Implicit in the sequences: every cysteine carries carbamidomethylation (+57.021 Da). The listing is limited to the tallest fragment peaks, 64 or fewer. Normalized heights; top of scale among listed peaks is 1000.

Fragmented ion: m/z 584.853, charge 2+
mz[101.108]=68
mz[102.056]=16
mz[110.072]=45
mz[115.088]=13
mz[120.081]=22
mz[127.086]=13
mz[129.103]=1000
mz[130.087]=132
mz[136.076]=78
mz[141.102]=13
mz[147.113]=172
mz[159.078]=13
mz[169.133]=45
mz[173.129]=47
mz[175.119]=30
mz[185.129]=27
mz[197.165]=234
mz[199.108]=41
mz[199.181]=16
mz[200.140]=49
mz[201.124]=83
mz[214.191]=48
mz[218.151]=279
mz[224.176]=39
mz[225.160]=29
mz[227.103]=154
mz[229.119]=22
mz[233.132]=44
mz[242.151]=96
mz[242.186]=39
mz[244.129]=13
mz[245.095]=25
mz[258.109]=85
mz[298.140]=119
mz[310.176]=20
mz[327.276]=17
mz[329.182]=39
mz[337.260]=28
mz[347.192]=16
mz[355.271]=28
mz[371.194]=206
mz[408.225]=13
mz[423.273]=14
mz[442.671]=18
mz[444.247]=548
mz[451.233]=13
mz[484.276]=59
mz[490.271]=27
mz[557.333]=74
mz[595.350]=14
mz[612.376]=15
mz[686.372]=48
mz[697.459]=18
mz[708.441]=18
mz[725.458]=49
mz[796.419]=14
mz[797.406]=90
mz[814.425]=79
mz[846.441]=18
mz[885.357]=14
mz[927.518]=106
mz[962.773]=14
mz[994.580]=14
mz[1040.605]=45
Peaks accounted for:
m/z 147.11: y1 +K
m/z 218.15: y2 +A
m/z 347.19: y3 +E
m/z 444.25: y4 +P
m/z 557.33: y5 +L
m/z 686.37: y6 +E
m/z 814.43: y7 +Q
m/z 927.52: y8 +I
m/z 1040.61: y9 +I
m/z 242.19: b2 +KI
m/z 355.27: b3 +I
m/z 612.38: b5 +QE
m/z 725.46: b6 +L
m/z 129.10: y1-H2O
m/z 130.09: y1-NH3
m/z 200.14: y2-H2O
m/z 201.12: y2-NH3
m/z 329.18: y3-H2O
m/z 796.42: y7-H2O
m/z 797.41: y7-NH3
m/z 224.18: b2-H2O
m/z 225.16: b2-NH3
m/z 337.26: b3-H2O
m/z 595.35: b5-NH3
m/z 708.44: b6-NH3
m/z 101.11: a1
m/z 214.19: a2
m/z 327.28: a3
m/z 697.46: a6
m/z 199.11: internal-PE-CO
m/z 227.10: internal-PE
m/z 242.15: internal-IQ
m/z 258.11: internal-QE
m/z 298.14: internal-PEA
m/z 371.19: internal-IQE
m/z 484.28: internal-IIQE
m/z 102.06: immonium E
Peptide call: KIIQELPEAK
Confidence in the match: 0.99
Modified residues: none
Chemical formula: C53H93N13O16
Protein match: Small ribosomal subunit protein uS3 (rpsC, A0A0B7H212)
Position in protein: 41-50
Neutral mass: 1167.691 Da
Residues the ladder does not order: none

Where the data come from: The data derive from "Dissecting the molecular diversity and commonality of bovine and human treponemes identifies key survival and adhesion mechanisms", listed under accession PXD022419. Experimental condition: material: cell pellet. Protein cleavage by trypsin. The instrument used was Q Exactive.